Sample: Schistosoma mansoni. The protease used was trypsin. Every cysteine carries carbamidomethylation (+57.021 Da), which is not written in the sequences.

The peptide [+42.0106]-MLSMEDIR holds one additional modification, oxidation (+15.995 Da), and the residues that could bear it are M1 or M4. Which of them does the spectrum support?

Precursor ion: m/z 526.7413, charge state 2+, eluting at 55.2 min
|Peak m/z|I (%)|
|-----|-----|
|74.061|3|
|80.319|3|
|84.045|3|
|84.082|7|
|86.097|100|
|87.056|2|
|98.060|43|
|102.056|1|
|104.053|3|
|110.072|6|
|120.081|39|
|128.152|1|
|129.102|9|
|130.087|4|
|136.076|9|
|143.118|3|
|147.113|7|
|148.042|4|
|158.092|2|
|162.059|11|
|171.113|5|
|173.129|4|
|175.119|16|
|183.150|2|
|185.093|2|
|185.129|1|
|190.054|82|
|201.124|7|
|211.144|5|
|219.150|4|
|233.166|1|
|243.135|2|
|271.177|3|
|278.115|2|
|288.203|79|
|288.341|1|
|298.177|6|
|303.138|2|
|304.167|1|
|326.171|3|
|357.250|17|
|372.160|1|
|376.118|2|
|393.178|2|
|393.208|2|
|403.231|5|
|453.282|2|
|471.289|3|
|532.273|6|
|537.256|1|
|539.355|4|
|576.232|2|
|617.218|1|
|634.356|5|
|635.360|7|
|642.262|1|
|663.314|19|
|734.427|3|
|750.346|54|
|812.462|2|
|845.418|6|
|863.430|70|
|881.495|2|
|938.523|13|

M1 is the modified position, so the peptide reads [+42.0106]-M[+15.9949]LSMEDIR. The signal assigned to b1+ at 190.054, y6+ at 750.346 and y7+ at 863.430 is compatible with M1 and not with M4.

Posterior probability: 0.99
Fragment annotation: 175.12 = y1+, 288.20 = y2+, 403.23 = y3+, 532.27 = y4+, 663.31 = y5+, 750.35 = y6+, 863.43 = y7+, 190.05 = b1+, 303.14 = b2+, 158.09 = y1-NH3+, 271.18 = y2-NH3+, 845.42 = y7-H2O+, 326.17 = b3-CH4SO+, 372.16 = b3-H2O+, 162.06 = a1+, 173.13 = int(LS-CO), 201.12 = int(LS), 376.12 = int(MED), 84.05 = immonium E-H2O, 86.10 = immonium L/I, 102.06 = immonium E, 104.05 = immonium M